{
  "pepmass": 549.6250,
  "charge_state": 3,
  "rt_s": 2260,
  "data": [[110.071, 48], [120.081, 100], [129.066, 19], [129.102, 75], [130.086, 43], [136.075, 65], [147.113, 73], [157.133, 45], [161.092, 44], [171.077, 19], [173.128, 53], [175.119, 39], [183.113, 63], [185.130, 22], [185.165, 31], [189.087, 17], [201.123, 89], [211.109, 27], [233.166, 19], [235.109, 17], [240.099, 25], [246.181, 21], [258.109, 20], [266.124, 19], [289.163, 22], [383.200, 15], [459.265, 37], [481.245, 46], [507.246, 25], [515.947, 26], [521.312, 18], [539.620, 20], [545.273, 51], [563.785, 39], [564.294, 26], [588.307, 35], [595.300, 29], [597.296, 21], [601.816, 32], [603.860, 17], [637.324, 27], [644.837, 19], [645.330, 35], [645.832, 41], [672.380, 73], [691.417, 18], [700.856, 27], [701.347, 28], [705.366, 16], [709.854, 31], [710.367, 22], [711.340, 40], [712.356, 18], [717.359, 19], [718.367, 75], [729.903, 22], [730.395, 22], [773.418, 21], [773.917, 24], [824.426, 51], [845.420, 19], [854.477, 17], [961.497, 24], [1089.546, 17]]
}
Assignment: TSDHRPVYGLFQVK (99%)
PTMs: none | Molecular formula: C75H115N21O21 | Monoisotopic mass: 1645.8576 Da | Backbone bonds with an ion: 11 of 13 | Protein: Phosphatidylinositol polyphosphate 5-phosphatase type IV (Inpp5e, Q9JII1) | Residues: 584-597 | Residues the ladder does not order: R5-V7
Annotation: 120.081 immonium F, 129.102 y1-H2O, 147.113 y1, 672.380 y11²⁺, 136.075 immonium Y, 110.071 immonium H, 481.245 int. YGLF, 161.092 a2, 130.086 y1-NH3, 563.785 b10²⁺, 701.347 b12²⁺, 637.324 b11²⁺, 515.947 y13³⁺, 507.246 b9²⁺, 773.917 y13²⁺+i, 729.903 y12²⁺, 773.418 y13²⁺, 246.181 y2, 171.077 b2-H2O, 521.312 y4, 691.417 y6, 603.860 y10²⁺, 854.477 y7, 189.087 b2

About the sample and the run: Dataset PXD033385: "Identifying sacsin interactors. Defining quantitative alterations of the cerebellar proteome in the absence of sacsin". Organisms in this study: Homo sapiens and Mus musculus. Digestion protease: trypsin. These are HCD spectra.